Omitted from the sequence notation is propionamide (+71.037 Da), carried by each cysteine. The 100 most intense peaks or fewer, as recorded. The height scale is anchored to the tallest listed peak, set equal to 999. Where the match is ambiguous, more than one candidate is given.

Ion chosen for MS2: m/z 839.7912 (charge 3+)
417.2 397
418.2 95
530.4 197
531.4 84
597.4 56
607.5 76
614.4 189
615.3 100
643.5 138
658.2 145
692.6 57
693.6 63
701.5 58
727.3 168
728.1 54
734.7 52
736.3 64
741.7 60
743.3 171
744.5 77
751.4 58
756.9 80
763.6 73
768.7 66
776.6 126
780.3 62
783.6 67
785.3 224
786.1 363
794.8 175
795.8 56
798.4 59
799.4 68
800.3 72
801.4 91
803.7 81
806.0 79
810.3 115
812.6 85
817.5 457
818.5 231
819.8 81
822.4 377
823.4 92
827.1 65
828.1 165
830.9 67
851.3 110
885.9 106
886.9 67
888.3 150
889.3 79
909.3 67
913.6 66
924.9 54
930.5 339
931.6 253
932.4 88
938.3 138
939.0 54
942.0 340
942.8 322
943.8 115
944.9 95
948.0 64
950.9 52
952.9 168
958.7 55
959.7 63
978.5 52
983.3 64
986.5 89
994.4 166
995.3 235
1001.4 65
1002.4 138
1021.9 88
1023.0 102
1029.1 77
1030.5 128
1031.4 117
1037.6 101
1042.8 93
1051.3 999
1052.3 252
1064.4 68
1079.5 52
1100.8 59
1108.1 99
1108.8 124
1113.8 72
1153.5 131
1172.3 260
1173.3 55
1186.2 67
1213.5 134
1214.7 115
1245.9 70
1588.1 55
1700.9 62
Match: LVNMGVEPFLITSSVICLINQR
Confidence: 0.99
Modifications: only the fixed ones
Monoisotopic mass: 2516.3495 Da
Error: +0.9 ppm
Share of listed intensity explained: 50%
Bond coverage: 15 of 21
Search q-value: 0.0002
Measured neutral mass: 2516.352 Da
Residues whose order the peaks leave open: L1-V2, N3-M4, P8-I11, S14-V15
Marked peaks:
y3+	417.2
y4+	530.4
y5+	643.5
y6+	817.5
y7+	930.5
y15++	888.3
y16++	952.9
y17++	1002.4
y18++	1030.5
y20++	1153.5
b6+	614.4
b7+	743.3
b11+	1213.5
b11++	607.5
b12++	658.2
b13++	701.5
b15++	794.8
b16+	1700.9
b16++	851.3
b17++	938.3
b19++	1051.3
b20++	1108.1
b21++	1172.3
y6-H2O+	799.4
y13-H2O++	756.9
b6-NH3+	597.4
b8-H2O+	822.4
y3+ M+1	418.2
y4+ M+1	531.4
b6+ M+1	615.3
b7+ M+1	744.5
y6+ M+1	818.5
y7+ M+1	931.6
b11+ M+1	1214.7

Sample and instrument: The sample: run type: fraction series; organism: Methanosaeta and Candidatus Velamenicoccus archaeovorus (enrichment culture); material: cells; medium: methanogenic medium with limonene as carbon source; extract: 10 000 S pellet (10kS cells); fraction: gel slice 02. The enzyme used for digestion was trypsin. The instrument in this experiment was LTQ Orbitrap Velos; ions were fragmented by CID. MS2 resolution: low (0.5 m/z tolerance).